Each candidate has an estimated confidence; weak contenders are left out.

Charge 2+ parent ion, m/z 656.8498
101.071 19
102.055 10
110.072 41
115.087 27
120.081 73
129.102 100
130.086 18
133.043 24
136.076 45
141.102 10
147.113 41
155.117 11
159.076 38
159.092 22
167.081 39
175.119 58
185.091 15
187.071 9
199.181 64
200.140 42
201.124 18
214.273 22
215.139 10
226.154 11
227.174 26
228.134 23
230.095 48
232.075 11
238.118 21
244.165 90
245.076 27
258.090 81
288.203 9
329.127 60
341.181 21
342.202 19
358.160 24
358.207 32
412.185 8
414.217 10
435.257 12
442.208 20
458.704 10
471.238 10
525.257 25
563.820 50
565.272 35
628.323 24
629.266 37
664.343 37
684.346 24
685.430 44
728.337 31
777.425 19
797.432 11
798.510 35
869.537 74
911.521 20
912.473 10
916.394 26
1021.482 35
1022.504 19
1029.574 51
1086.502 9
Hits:
1) DAPC(+57.02)AITILNPK 99%
PTMs: carbamidomethylation on C4
Formula: C57H97N15O18S
Precursor mass error: -0.5 ppm
Bond coverage: 8 of 11
Protein match: Uncharacterized protein (DPMN_118122, A0A9D4JN80)
Location: 870-881
Taxon: Dreissena polymorpha
Neutral mass: 1311.685 Da
Order not shown by the fragments: D1-A2, T7-L9
What each peak is:
147.113 → y1 +K
244.165 → y2 +P
358.207 → y3 +N
685.430 → y6 +TIL
798.510 → y7 +I
869.537 → y8 +A
1029.574 → y9 +C(+57.02)
563.820 → y10(2+) +P
187.071 → b2 +DA
129.102 → y1-H2O
130.086 → y1-NH3
226.154 → y2-H2O
341.181 → y3-NH3
159.076 → a2
329.127 → int APC(+57.02)
442.208 → int PC(+57.02)AI
133.043 → imm. C(cam)

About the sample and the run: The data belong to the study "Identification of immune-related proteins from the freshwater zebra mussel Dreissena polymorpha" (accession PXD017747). The sample analysed here came from Dreissena polymorpha. The proteins had been digested by trypsin. MS/MS acquired on Q Exactive HF.